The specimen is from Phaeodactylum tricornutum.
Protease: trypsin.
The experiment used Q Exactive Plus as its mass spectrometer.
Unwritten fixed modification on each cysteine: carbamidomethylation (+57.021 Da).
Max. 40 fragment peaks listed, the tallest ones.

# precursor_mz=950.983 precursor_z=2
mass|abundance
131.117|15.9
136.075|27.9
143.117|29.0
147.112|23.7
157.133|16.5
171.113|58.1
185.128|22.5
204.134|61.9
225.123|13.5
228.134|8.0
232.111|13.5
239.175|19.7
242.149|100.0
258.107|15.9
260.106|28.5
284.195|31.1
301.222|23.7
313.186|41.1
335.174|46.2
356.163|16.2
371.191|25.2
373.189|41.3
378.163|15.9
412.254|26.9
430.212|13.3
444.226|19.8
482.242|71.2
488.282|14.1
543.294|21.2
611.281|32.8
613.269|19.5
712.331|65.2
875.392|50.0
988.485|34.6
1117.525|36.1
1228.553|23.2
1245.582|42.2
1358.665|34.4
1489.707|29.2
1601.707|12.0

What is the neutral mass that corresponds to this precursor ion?
1899.951 Da, obtained as 2 × (m/z − 1.00728).

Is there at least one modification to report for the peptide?
Negative.

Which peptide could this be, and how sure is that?
VAIQMLQELYTEFMGK (0.99)

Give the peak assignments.
136.08 (imm. Y), 143.12 (a2), 147.11 (y1), 157.13 (int. AI-CO), 171.11 (b2), 185.13 (int. AI), 204.13 (y2), 232.11 (int. QM-CO), 242.15 (int. IQ), 258.11 (int. QE), 260.11 (int. QM), 284.20 (b3), 313.19 (int. AIQ), 335.17 (y3), 371.19 (int. LQE), 373.19 (int. IQM), 378.16 (int. TEF), 412.25 (b4), 444.23 (int. AIQM), 482.24 (y4), 543.29 (b5), 611.28 (y5), 712.33 (y6), 875.39 (y7), 988.49 (y8), 1117.53 (y9), 1228.55 (y10-NH3), 1245.58 (y10), 1358.67 (y11), 1489.71 (y12)